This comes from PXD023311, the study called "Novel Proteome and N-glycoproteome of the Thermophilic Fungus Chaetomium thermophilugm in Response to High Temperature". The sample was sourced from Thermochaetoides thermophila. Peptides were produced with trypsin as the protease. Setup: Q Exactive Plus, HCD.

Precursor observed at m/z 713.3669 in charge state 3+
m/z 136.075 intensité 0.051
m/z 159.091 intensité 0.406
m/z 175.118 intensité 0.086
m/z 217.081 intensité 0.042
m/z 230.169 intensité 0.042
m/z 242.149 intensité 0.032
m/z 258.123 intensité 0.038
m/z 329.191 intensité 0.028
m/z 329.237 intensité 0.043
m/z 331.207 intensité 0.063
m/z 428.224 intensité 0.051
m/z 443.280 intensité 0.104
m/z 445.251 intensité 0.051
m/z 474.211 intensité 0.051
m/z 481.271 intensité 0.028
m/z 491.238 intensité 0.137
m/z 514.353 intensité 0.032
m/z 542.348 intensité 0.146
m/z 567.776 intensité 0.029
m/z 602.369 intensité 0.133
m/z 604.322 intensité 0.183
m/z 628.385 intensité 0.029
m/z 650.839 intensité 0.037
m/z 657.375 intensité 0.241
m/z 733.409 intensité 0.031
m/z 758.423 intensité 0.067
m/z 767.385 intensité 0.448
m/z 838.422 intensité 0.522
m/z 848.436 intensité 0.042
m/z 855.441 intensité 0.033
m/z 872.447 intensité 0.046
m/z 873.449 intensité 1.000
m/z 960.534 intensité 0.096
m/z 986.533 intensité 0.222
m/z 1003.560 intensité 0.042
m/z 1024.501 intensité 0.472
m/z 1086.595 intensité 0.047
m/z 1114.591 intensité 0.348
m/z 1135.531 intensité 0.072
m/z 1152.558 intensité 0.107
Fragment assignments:
m/z 136.08: imm. Y
m/z 159.09: imm. W
m/z 175.12: y1
m/z 217.08: internal DT
m/z 230.17: tag ion
m/z 242.15: internal LQ
m/z 258.12: internal WA
m/z 329.24: b1
m/z 331.21: y3
m/z 443.28: b2
m/z 474.21: y4-17
m/z 491.24: y4
m/z 514.35: a3
m/z 542.35: b3
m/z 604.32: y5
m/z 657.38: b4
m/z 758.42: b5
m/z 767.39: y6
m/z 838.42: y7
m/z 855.44: b6-18
m/z 873.45: b6
m/z 986.53: b7
m/z 1024.50: y8
m/z 1086.60: a8
m/z 1114.59: b8
m/z 1135.53: y9-17
m/z 1152.56: y9
First choice: [TMT6plex]-VNVDTDLQWAYLC[Carbamidomethyl]GVR
Conf.: 0.99
Mods: a TMT 6/10/11-plex tag on the N-terminus and carbamidomethylation on C13; Elemental formula: C92[13C]4H149N24[15N]O28S; Theoretical neutral mass: 2137.0829 Da; Explained intensity: 89%; Source protein: Fructose-bisphosphate aldolase (CTHT_0050360, G0SD09); Position in protein: 264-279; Taxon: Chaetomium thermophilum; Order not shown by the fragments: G14-V15